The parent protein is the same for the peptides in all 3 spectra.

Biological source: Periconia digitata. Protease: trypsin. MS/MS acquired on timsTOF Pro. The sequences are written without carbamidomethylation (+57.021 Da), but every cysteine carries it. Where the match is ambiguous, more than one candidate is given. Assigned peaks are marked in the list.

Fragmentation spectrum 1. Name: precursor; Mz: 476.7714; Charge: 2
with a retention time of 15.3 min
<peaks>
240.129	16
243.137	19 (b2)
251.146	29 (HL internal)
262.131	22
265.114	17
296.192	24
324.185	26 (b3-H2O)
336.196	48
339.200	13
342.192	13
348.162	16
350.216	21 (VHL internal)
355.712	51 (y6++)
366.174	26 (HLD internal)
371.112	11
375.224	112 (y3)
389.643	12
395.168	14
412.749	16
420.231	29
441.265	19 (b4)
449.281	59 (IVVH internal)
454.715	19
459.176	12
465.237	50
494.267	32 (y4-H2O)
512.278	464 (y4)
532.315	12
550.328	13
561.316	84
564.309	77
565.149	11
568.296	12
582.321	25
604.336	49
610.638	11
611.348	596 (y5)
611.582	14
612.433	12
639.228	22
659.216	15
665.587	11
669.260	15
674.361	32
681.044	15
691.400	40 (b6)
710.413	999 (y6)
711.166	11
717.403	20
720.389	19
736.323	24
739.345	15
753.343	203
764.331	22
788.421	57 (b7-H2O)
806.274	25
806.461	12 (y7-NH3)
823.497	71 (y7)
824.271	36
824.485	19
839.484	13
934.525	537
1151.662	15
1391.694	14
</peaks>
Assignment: EIVVHLDK, very high, 99%

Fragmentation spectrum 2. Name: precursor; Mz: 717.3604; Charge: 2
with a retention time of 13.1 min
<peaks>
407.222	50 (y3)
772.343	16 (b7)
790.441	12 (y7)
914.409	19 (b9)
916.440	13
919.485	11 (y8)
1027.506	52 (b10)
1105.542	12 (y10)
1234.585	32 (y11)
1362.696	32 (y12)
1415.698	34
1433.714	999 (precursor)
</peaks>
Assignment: AKEDAEQAALPYK, very high, 99%

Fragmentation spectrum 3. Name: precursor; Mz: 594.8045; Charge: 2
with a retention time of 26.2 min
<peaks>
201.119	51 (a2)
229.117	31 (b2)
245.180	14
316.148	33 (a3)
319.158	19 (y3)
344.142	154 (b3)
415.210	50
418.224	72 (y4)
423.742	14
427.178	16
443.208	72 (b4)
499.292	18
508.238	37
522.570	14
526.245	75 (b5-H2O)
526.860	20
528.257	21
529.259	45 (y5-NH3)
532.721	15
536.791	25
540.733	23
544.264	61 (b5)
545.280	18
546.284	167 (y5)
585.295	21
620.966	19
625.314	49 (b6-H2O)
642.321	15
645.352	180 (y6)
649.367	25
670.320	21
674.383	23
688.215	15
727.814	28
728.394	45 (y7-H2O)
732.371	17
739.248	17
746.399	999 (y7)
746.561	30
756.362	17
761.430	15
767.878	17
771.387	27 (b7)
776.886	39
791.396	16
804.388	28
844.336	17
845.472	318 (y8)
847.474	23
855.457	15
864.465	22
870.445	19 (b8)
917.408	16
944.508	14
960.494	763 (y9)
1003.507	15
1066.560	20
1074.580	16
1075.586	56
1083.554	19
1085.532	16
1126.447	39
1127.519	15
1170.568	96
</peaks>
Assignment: DLDVTVQVDGK, very high, 99%

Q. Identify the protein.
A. Nuclear movement protein nudC (PDIGIT_LOCUS8726, A0A9W4UG99).

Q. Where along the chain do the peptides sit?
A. AKEDAEQAALPYK (19-31), DLDVTVQVDGK (38-48), EIVVHLDK (99-106).

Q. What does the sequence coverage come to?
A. The sequence coverage is 32 of 190 residues, equal to 17%.